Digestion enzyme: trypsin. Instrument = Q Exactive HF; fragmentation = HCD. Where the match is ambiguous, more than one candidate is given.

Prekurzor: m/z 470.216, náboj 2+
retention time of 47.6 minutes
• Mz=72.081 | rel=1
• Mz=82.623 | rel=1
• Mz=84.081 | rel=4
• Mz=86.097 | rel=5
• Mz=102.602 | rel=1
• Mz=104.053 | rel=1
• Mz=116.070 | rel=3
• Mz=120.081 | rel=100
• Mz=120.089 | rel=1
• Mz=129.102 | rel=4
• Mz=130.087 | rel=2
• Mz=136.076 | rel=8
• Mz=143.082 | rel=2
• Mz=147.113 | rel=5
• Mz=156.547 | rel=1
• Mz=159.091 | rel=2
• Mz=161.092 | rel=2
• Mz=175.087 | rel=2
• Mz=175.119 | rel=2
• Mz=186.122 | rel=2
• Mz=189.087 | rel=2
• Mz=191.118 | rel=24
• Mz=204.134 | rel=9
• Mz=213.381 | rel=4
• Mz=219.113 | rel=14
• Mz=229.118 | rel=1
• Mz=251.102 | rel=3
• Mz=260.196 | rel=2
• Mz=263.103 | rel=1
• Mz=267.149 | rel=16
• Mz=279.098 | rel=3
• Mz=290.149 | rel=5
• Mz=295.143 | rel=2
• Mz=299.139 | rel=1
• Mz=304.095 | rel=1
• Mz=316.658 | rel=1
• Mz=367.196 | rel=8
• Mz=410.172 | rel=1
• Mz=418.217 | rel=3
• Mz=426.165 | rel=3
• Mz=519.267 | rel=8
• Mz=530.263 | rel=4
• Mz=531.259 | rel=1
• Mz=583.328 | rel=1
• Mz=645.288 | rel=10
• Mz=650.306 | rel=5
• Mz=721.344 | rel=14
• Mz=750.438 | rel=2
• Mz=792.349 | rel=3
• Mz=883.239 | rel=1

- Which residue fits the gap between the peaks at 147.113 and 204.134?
  The observed gap, 57.021, agrees with the residue mass of glycine (G), 57.021.

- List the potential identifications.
  FFDYYGK, 99%

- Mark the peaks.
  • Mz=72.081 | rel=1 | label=?
• Mz=82.623 | rel=1 | label=?
• Mz=84.081 | rel=4 | label=Imm-K-NH3
• Mz=86.097 | rel=5 | label=?
• Mz=102.602 | rel=1 | label=?
• Mz=104.053 | rel=1 | label=?
• Mz=116.070 | rel=3 | label=?
• Mz=120.081 | rel=100 | label=Imm-F
• Mz=120.089 | rel=1 | label=?
• Mz=129.102 | rel=4 | label=y1-H2O
• Mz=130.087 | rel=2 | label=y1-NH3
• Mz=136.076 | rel=8 | label=Imm-Y
• Mz=143.082 | rel=2 | label=?
• Mz=147.113 | rel=5 | label=y1
• Mz=156.547 | rel=1 | label=?
• Mz=159.091 | rel=2 | label=?
• Mz=161.092 | rel=2 | label=?
• Mz=175.087 | rel=2 | label=?
• Mz=175.119 | rel=2 | label=?
• Mz=186.122 | rel=2 | label=y2-H2O
• Mz=189.087 | rel=2 | label=?
• Mz=191.118 | rel=24 | label=?
• Mz=204.134 | rel=9 | label=y2
• Mz=213.381 | rel=4 | label=?
• Mz=219.113 | rel=14 | label=?
• Mz=229.118 | rel=1 | label=?
• Mz=251.102 | rel=3 | label=DY-CO internal
• Mz=260.196 | rel=2 | label=?
• Mz=263.103 | rel=1 | label=FD internal
• Mz=267.149 | rel=16 | label=a2
• Mz=279.098 | rel=3 | label=DY internal
• Mz=290.149 | rel=5 | label=?
• Mz=295.143 | rel=2 | label=b2
• Mz=299.139 | rel=1 | label=?
• Mz=304.095 | rel=1 | label=?
• Mz=316.658 | rel=1 | label=?
• Mz=367.196 | rel=8 | label=y3
• Mz=410.172 | rel=1 | label=b3
• Mz=418.217 | rel=3 | label=?
• Mz=426.165 | rel=3 | label=FDY internal
• Mz=519.267 | rel=8 | label=?
• Mz=530.263 | rel=4 | label=y4
• Mz=531.259 | rel=1 | label=?
• Mz=583.328 | rel=1 | label=?
• Mz=645.288 | rel=10 | label=y5
• Mz=650.306 | rel=5 | label=?
• Mz=721.344 | rel=14 | label=?
• Mz=750.438 | rel=2 | label=?
• Mz=792.349 | rel=3 | label=y6
• Mz=883.239 | rel=1 | label=?
Probable second peptide in the scan: AFAMTGWR, charge 2, m/z 470.23; its peaks: y1 175.119, b2 219.113, b3 290.149, y3 418.217, y4 519.267, y5 650.306, y6 721.344